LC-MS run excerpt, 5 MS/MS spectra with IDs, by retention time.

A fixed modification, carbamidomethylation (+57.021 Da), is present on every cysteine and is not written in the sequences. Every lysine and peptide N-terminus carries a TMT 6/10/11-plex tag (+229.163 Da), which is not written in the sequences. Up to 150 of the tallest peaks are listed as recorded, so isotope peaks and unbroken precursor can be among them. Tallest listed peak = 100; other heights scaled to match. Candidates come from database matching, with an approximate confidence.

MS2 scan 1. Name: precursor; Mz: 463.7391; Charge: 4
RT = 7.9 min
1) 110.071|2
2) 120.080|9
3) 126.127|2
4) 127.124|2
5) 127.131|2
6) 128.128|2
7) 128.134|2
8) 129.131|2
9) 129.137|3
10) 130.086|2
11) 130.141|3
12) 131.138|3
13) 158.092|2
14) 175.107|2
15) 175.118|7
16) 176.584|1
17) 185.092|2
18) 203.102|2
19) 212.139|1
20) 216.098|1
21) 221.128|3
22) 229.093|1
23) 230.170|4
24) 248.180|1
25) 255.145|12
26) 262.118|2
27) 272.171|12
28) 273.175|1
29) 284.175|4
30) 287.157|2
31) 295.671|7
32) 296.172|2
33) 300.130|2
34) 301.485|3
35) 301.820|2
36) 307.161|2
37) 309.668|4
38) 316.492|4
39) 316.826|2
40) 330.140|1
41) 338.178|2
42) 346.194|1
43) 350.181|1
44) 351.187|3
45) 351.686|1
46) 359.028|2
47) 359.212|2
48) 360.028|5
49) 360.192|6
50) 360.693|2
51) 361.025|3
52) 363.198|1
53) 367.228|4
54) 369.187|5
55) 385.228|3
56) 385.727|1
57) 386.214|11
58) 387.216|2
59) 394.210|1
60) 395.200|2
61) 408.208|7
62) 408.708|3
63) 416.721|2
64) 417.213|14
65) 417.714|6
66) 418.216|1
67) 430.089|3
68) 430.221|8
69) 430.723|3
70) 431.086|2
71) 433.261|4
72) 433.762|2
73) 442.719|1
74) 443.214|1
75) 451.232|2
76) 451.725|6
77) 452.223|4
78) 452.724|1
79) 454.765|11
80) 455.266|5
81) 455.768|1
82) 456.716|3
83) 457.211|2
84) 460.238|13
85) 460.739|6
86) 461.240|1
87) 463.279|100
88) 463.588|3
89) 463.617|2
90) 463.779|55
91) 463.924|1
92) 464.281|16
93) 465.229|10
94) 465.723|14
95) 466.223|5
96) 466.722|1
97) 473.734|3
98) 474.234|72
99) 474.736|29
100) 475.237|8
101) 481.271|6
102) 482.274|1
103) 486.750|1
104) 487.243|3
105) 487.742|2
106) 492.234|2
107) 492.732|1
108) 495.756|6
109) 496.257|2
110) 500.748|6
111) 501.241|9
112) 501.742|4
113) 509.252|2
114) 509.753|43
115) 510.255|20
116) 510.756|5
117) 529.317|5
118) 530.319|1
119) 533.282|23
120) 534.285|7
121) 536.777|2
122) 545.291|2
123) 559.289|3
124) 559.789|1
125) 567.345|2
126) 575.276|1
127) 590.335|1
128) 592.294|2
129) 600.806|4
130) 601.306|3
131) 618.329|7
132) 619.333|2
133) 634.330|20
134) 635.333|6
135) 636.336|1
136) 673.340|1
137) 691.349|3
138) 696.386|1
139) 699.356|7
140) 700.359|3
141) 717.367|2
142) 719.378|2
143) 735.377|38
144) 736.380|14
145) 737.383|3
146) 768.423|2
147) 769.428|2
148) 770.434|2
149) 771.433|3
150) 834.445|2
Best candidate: HNHTNNAVTTFNPR
P(correct): 99%
Formula: C76[13C]4H123N26[15N]O24; Cleavages seen: 13 of 13
Peak identities: [(474.23, "b6++"), (509.75, "b7++"), (735.38, "y6"), (474.74, "b6++ isotope"), (533.28, "y4"), (510.26, "b7++ isotope"), (634.33, "y5"), (417.21, "b5++"), (736.38, "y6 isotope"), (465.72, "b6-NH3++"), (255.15, "y2-NH3"), (272.17, "y2"), (386.21, "y3"), (120.08, "Imm-F"), (501.24, "b7-NH3++"), (475.24, "b6++ 2nd isotope"), (618.33, "b3"), (408.21, "b5-H2O++"), (175.12, "y1"), (534.29, "y4 isotope"), (635.33, "y5 isotope"), (360.19, "b4++"), (481.27, "b2"), (500.75, "b7-H2O++"), (417.71, "b5++ isotope"), (510.76, "b7++ 2nd isotope"), (466.22, "b6-NH3++ isotope"), (369.19, "y3-NH3"), (316.49, "b6+++"), (230.17, "whole tag"), (309.67, "b3++"), (501.74, "b7-NH3++ isotope"), (600.81, "b9-H2O++"), (367.23, "b1"), (130.14, "reporter ion"), (129.14, "reporter ion"), (737.38, "y6 2nd isotope"), (351.19, "b4-H2O++"), (131.14, "reporter ion"), (408.71, "b5-H2O++ isotope"), (601.31, "b9-H2O++ isotope"), (559.29, "b8++"), (719.38, "b4"), (110.07, "Imm-H"), (834.45, "y7"), (619.33, "b3 isotope"), (128.13, "reporter ion"), (127.13, "reporter ion"), (128.13, "reporter ion"), (387.22, "y3 isotope"), (127.12, "reporter ion"), (175.11, "internal-TT-CO"), (126.13, "reporter ion"), (360.69, "b4++ isotope"), (129.13, "reporter ion"), (316.83, "b6+++ isotope"), (203.10, "internal-TT"), (185.09, "internal-TT-H2O"), (158.09, "y1-NH3"), (300.13, "internal-NNA"), (717.37, "y6-H2O"), (262.12, "internal-FN"), (216.10, "internal-TN"), (229.09, "internal-NN"), (418.22, "b5++ 2nd isotope"), (330.14, "internal-TNN"), (273.18, "y2 isotope"), (482.27, "b2 isotope"), (636.34, "y5 2nd isotope"), (559.79, "b8++ isotope"), (590.34, "a3"), (466.72, "b6-NH3++ 2nd isotope"), (351.69, "b4-H2O++ isotope")]

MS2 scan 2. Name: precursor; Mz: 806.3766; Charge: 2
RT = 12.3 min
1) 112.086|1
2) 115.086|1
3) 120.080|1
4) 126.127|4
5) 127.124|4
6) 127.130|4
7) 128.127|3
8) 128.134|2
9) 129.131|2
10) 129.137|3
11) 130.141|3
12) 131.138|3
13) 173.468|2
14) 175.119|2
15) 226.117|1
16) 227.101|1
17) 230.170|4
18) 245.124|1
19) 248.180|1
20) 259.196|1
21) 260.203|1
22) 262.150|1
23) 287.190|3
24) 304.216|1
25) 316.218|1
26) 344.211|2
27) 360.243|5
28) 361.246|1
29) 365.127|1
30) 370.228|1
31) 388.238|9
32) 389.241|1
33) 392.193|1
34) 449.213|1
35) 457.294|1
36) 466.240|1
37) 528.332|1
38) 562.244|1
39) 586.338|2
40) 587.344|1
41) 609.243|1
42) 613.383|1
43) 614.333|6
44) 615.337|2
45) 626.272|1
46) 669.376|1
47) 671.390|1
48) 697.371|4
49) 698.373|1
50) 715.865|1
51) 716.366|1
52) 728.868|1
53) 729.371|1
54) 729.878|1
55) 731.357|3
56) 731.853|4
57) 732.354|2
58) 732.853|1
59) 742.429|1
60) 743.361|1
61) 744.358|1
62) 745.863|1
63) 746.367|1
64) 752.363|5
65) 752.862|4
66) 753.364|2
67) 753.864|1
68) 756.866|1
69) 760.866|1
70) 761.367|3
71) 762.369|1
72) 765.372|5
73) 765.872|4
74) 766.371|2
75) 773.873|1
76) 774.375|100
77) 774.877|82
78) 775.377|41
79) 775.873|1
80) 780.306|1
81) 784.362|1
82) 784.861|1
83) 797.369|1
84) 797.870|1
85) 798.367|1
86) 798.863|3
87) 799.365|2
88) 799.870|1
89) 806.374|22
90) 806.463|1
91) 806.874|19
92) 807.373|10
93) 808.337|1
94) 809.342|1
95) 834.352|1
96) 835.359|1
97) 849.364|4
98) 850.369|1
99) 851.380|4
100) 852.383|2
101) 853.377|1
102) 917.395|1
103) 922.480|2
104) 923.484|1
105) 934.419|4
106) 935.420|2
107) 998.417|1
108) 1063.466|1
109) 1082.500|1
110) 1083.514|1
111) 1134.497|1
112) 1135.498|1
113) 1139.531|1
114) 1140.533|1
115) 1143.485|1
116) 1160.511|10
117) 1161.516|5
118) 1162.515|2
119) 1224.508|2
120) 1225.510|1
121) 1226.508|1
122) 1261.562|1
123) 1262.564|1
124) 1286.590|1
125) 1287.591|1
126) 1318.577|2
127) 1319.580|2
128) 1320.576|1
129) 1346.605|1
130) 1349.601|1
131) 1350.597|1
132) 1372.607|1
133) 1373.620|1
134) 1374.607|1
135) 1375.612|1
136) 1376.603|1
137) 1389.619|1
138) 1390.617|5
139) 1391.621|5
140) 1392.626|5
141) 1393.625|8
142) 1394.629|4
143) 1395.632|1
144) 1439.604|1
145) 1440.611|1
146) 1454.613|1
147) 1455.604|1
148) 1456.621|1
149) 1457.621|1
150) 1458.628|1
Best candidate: GTPEM(+15.99)PQCGFSR
P(correct): 90%
Formula: C64[13C]4H107N18[15N]O22S2; Cleavages seen: 8 of 11
Peak identities: [(774.38, "precursor-CH4SO++"), (774.88, "precursor-CH4SO++ isotope"), (775.38, "precursor-CH4SO++ 2nd isotope"), (806.37, "precursor++"), (806.87, "precursor++ isotope"), (807.37, "precursor++ 2nd isotope"), (1160.51, "y10-CH4SO"), (388.24, "b2"), (614.33, "b4"), (1161.52, "y10-CH4SO isotope"), (360.24, "a2"), (127.13, "reporter ion"), (851.38, "y7"), (126.13, "reporter ion"), (230.17, "whole tag"), (934.42, "y8-CH4SO"), (697.37, "b5-CH4SO"), (127.12, "reporter ion"), (131.14, "reporter ion"), (130.14, "reporter ion"), (761.37, "b5"), (287.19, "b1"), (129.14, "reporter ion"), (128.13, "reporter ion"), (1162.52, "y10-CH4SO 2nd isotope"), (586.34, "a4"), (128.13, "reporter ion"), (935.42, "y8-CH4SO isotope"), (129.13, "reporter ion"), (175.12, "y1"), (852.38, "y7 isotope"), (922.48, "b7-CH4SO"), (1224.51, "y10"), (615.34, "b4 isotope"), (389.24, "b2 isotope"), (1225.51, "y10 isotope"), (245.12, "y2-NH3"), (797.37, "precursor-H2O++"), (1261.56, "y11-CH4SO"), (834.35, "y7-NH3"), (797.87, "precursor-H2O++ isotope"), (762.37, "b5 isotope"), (775.87, "precursor-CH4SO++ 3rd isotope"), (698.37, "b5-CH4SO isotope"), (798.37, "precursor-H2O++ 2nd isotope"), (466.24, "y4"), (609.24, "y5-NH3"), (998.42, "y8"), (923.48, "b7-CH4SO isotope"), (1139.53, "b9-CH4SO"), (626.27, "y5"), (361.25, "a2 isotope"), (112.09, "Imm-R-NH3"), (587.34, "a4 isotope"), (1262.56, "y11-CH4SO isotope"), (259.20, "a1"), (262.15, "y2"), (449.21, "y4-NH3"), (1226.51, "y10 2nd isotope"), (835.36, "y7-NH3 isotope"), (743.36, "b5-H2O"), (1140.53, "b9-CH4SO isotope"), (120.08, "Imm-F"), (1350.60, "b10"), (457.29, "a3"), (370.23, "b2-H2O"), (392.19, "y3-NH3")]

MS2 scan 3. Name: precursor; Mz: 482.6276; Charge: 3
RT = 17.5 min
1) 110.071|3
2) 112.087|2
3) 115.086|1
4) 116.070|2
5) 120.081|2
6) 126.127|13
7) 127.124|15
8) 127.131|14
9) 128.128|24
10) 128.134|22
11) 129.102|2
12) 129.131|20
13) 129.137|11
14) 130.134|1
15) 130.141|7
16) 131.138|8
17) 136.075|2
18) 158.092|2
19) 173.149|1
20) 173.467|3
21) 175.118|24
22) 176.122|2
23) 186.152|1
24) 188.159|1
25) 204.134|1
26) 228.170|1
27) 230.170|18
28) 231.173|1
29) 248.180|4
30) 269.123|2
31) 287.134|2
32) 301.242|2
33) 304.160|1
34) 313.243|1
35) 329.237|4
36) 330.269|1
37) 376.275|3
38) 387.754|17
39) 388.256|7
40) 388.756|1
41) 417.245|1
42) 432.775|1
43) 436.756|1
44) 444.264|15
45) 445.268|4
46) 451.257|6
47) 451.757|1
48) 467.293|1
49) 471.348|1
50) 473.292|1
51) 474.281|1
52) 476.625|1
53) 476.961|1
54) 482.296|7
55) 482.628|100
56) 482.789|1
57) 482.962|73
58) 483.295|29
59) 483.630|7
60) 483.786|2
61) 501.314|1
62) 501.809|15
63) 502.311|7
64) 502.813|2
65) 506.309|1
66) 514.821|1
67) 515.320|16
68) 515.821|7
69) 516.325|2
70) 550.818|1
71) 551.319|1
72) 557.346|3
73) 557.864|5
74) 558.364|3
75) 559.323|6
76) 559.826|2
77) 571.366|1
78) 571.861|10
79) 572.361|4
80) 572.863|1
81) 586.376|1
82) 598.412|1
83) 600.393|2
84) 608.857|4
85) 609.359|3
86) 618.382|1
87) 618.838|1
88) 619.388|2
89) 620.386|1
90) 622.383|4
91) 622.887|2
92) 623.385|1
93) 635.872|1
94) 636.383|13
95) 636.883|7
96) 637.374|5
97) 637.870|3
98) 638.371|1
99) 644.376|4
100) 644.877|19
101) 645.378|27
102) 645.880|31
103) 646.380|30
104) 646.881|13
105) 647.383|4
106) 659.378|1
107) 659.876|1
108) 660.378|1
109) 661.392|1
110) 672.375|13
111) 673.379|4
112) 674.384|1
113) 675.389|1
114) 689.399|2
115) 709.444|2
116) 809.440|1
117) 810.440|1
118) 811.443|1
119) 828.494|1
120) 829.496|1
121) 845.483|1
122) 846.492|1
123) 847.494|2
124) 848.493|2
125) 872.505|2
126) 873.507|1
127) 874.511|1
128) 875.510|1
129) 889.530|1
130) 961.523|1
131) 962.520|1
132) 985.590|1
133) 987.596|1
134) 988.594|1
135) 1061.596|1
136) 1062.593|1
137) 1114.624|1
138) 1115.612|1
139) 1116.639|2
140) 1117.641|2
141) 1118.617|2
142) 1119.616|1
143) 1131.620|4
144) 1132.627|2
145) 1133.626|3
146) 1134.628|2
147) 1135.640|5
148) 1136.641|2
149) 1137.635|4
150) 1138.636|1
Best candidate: VDIDKIER
P(correct): 99%
Formula: C58[13C]8H114N14[15N]2O19; Cleavages seen: 7 of 7
Peak identities: [(482.63, "precursor+++"), (482.96, "precursor+++ isotope"), (483.30, "precursor+++ 2nd isotope"), (175.12, "y1"), (128.13, "reporter ion"), (128.13, "reporter ion"), (129.13, "reporter ion"), (230.17, "whole tag"), (387.75, "y4++"), (515.32, "b5++"), (127.12, "reporter ion"), (444.26, "b2"), (501.81, "y6++"), (127.13, "reporter ion"), (672.38, "b4"), (126.13, "reporter ion"), (636.38, "b7++"), (129.14, "reporter ion"), (571.86, "b6++"), (131.14, "reporter ion"), (515.82, "b5++ isotope"), (130.14, "reporter ion"), (388.26, "y4++ isotope"), (636.88, "b7++ isotope"), (483.63, "precursor+++ 3rd isotope"), (502.31, "y6++ isotope"), (559.32, "y7++"), (673.38, "b4 isotope"), (572.36, "b6++ isotope"), (644.38, "a4"), (445.27, "b2 isotope"), (329.24, "b1"), (557.35, "b3"), (1117.64, "y7"), (158.09, "y1-NH3"), (559.83, "y7++ isotope"), (301.24, "a1"), (872.51, "y5-NH3"), (112.09, "Imm-R-NH3"), (502.81, "y6++ 2nd isotope"), (600.39, "internal-KIE"), (287.13, "y2-NH3"), (516.33, "b5++ 2nd isotope"), (176.12, "y1 isotope"), (388.76, "y4++ 2nd isotope"), (417.25, "y3"), (674.38, "b4 2nd isotope"), (130.13, "reporter ion"), (586.38, "internal-IDK"), (304.16, "y2"), (873.51, "y5-NH3 isotope"), (874.51, "y5-NH3 2nd isotope"), (231.17, "whole tag isotope"), (476.63, "precursor-H2O+++"), (572.86, "b6++ 2nd isotope"), (436.76, "y5-NH3++"), (506.31, "b5-H2O++"), (473.29, "internal-DK"), (476.96, "precursor-H2O+++ isotope"), (471.35, "internal-KI"), (675.39, "b4 3rd isotope"), (889.53, "y5"), (875.51, "y5-NH3 3rd isotope"), (985.59, "y6-NH3")]

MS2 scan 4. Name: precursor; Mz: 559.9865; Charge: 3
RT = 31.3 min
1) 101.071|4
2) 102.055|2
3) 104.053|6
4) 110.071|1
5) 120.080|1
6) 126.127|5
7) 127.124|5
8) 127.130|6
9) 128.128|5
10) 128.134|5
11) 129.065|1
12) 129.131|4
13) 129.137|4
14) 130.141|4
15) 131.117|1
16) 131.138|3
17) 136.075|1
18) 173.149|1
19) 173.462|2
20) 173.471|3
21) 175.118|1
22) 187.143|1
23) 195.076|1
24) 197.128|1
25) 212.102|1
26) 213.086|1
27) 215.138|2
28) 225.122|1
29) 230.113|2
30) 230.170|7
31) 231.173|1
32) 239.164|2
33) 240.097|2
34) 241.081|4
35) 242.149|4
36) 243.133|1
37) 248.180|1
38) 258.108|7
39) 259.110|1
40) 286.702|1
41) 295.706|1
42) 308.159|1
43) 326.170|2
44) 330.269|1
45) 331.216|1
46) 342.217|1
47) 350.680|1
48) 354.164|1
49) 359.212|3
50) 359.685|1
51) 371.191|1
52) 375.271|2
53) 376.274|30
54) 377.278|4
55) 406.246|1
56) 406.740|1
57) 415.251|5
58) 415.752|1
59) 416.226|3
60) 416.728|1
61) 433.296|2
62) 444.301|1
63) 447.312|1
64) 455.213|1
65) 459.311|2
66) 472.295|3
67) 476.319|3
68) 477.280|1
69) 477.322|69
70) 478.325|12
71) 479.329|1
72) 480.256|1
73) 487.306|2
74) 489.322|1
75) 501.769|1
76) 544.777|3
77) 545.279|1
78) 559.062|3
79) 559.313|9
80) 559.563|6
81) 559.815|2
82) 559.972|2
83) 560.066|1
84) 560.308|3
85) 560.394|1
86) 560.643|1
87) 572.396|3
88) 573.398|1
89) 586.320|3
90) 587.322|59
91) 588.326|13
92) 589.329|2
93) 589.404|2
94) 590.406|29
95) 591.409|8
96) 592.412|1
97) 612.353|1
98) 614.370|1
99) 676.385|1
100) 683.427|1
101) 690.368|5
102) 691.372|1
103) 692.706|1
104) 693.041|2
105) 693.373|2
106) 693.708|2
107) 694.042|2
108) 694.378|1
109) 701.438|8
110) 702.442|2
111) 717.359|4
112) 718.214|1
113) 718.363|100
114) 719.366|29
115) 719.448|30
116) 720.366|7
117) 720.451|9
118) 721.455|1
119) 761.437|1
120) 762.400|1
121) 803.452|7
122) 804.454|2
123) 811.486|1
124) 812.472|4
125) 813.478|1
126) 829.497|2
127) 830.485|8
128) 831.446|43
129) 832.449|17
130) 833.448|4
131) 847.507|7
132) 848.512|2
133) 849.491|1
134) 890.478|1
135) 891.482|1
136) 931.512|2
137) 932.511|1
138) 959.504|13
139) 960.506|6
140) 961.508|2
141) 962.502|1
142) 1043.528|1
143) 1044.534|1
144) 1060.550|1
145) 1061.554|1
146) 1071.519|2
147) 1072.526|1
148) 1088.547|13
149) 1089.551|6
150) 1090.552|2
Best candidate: EIDMLQELTK
P(correct): 99%
Formula: C68[13C]8H130N14[15N]2O23S; Cleavages seen: 9 of 9
Peak identities: [(718.36, "b4"), (477.32, "y2"), (587.32, "b3"), (831.45, "b5"), (376.27, "y1"), (719.45, "y4"), (719.37, "b4 isotope"), (590.41, "y3"), (832.45, "b5 isotope"), (588.33, "b3 isotope"), (1088.55, "b7"), (959.50, "b6"), (478.33, "y2 isotope"), (720.45, "y4 isotope"), (830.49, "y5-NH3"), (591.41, "y3 isotope"), (701.44, "y4-H2O"), (258.11, "internal-QE"), (803.45, "a5"), (847.51, "y5"), (720.37, "b4 2nd isotope"), (230.17, "whole tag"), (127.13, "reporter ion"), (1089.55, "b7 isotope"), (960.51, "b6 isotope"), (104.05, "Imm-M"), (128.13, "reporter ion"), (128.13, "reporter ion"), (127.12, "reporter ion"), (126.13, "reporter ion"), (690.37, "a4"), (415.25, "y5-H2O++"), (129.13, "reporter ion"), (242.15, "internal-LQ"), (129.14, "reporter ion"), (101.07, "Imm-Q"), (130.14, "reporter ion"), (833.45, "b5 2nd isotope"), (377.28, "y1 isotope"), (472.30, "b2"), (359.21, "b1"), (572.40, "y3-H2O"), (131.14, "reporter ion"), (240.10, "internal-QE-H2O"), (215.14, "internal-LT"), (804.45, "a5 isotope"), (848.51, "y5 isotope"), (702.44, "y4-H2O isotope"), (102.06, "Imm-E"), (1090.55, "b7 2nd isotope"), (931.51, "a6"), (1071.52, "b7-NH3"), (829.50, "y5-H2O"), (459.31, "y2-H2O"), (230.11, "internal-QE-CO"), (961.51, "b6 2nd isotope"), (239.16, "y2++"), (589.33, "b3 2nd isotope"), (197.13, "internal-LT-H2O"), (1060.55, "a7"), (415.75, "y5-H2O++ isotope"), (371.19, "internal-LQE"), (479.33, "y2 2nd isotope"), (331.22, "a1"), (1061.55, "a7 isotope"), (691.37, "a4 isotope"), (721.46, "y4 2nd isotope"), (573.40, "y3-H2O isotope"), (592.41, "y3 2nd isotope"), (243.13, "internal-EL"), (444.30, "a2"), (286.70, "y3-H2O++"), (225.12, "internal-EL-H2O"), (932.51, "a6 isotope"), (231.17, "whole tag isotope"), (259.11, "internal-QE isotope"), (1072.53, "b7-NH3 isotope"), (187.14, "internal-LT-CO"), (295.71, "y3++")]

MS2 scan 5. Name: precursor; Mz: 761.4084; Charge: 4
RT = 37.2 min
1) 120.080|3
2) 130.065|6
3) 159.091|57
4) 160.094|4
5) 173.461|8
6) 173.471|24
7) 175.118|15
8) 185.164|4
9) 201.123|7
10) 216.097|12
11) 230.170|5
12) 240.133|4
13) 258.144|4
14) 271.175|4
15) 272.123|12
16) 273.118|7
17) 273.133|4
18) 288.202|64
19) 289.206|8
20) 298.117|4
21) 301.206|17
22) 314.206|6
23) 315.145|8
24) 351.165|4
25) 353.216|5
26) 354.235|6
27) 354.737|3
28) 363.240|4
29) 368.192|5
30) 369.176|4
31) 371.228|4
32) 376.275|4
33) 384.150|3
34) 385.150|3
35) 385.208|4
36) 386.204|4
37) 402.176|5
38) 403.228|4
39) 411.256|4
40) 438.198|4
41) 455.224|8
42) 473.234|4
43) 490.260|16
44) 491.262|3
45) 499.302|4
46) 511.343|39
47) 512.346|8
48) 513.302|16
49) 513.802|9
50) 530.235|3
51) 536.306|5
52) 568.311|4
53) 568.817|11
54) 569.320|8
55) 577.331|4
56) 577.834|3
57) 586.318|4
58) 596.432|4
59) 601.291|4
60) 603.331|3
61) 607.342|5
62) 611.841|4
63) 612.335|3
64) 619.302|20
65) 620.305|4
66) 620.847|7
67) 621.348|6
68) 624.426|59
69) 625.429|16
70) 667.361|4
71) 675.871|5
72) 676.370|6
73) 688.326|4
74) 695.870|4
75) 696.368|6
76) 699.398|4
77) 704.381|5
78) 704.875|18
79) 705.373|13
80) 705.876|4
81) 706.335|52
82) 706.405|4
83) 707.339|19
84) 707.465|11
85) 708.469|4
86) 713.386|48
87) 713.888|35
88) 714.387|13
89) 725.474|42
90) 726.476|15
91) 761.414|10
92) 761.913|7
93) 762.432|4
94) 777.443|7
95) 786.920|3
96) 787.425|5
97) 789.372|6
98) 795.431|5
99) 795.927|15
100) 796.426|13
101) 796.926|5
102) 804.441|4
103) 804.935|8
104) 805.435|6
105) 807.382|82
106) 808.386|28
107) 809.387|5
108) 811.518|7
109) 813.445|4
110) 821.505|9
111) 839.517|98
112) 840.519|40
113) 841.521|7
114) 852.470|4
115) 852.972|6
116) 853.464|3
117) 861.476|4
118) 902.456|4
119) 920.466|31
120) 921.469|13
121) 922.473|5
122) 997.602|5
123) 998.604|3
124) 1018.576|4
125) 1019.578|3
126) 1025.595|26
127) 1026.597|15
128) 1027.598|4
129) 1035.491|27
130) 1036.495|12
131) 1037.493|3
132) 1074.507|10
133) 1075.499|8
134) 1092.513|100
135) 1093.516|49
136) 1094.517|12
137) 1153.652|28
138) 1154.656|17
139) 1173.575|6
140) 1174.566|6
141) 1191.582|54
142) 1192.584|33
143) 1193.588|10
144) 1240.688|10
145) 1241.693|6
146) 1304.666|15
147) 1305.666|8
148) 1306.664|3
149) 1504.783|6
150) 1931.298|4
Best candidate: APLLTNWQSQGLSLIVGDLTSESDIR
P(correct): 99%
Formula: C131[13C]4H221N34[15N]O44; Cleavages seen: 21 of 25
Peak identities: [(1092.51, "y10"), (839.52, "b6"), (807.38, "y7"), (288.20, "y2"), (624.43, "b4"), (159.09, "Imm-W"), (1191.58, "y11"), (706.34, "y6"), (1093.52, "y10 isotope"), (725.47, "b5"), (840.52, "b6 isotope"), (511.34, "b3"), (1192.58, "y11 isotope"), (920.47, "y8"), (808.39, "y7 isotope"), (1153.65, "b8"), (1035.49, "y9"), (1025.60, "b7"), (619.30, "y5"), (707.34, "y6 isotope"), (1154.66, "b8 isotope"), (301.21, "b1"), (625.43, "b4 isotope"), (490.26, "y4"), (726.48, "b5 isotope"), (1304.67, "y12"), (1026.60, "b7 isotope"), (175.12, "y1"), (921.47, "y8 isotope"), (216.10, "internal-TN"), (1036.50, "y9 isotope"), (272.12, "internal-VGD"), (1094.52, "y10 2nd isotope"), (707.47, "b5-H2O"), (1193.59, "y11 2nd isotope"), (1240.69, "b9"), (1074.51, "y10-H2O"), (761.41, "precursor++++"), (821.51, "b6-H2O"), (289.21, "y2 isotope"), (512.35, "b3 isotope"), (1305.67, "y12 isotope"), (315.15, "internal-WQ"), (273.12, "internal-SQG"), (811.52, "a6"), (841.52, "b6 2nd isotope"), (201.12, "internal-LS"), (1173.58, "y11-H2O"), (789.37, "y7-H2O"), (1504.78, "y14"), (314.21, "internal-LSL"), (1241.69, "b9 isotope"), (809.39, "y7 2nd isotope"), (997.60, "a7"), (402.18, "internal-TNW"), (230.17, "whole tag"), (922.47, "y8 2nd isotope"), (596.43, "a4"), (371.23, "internal-GLSL"), (620.31, "y5 isotope"), (160.09, "Imm-W isotope"), (385.21, "internal-IVGD"), (473.23, "y4-NH3"), (403.23, "y3"), (386.20, "y3-NH3"), (902.46, "y8-H2O"), (258.14, "internal-GLS"), (601.29, "y5-H2O"), (688.33, "y6-H2O"), (708.47, "b5-H2O isotope"), (271.18, "y2-NH3"), (240.13, "internal-GLS-H2O"), (1027.60, "b7 2nd isotope"), (530.24, "internal-TNWQ"), (491.26, "y4 isotope"), (998.60, "a7 isotope"), (1037.49, "y9 2nd isotope"), (1306.66, "y12 2nd isotope")]

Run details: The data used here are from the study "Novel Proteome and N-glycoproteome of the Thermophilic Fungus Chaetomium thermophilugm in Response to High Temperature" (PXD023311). Sample species: Thermochaetoides thermophila. Recorded for this sample: strain: CGMCC 3.17990; material: mycelium; medium: CCM medium; time: 3 days growth; temperature: 30, 50 and 55 °C mixed in one TMT set; fraction: 14. Digested with trypsin. Spectra were acquired by HCD fragmentation; the instrument was Q Exactive Plus.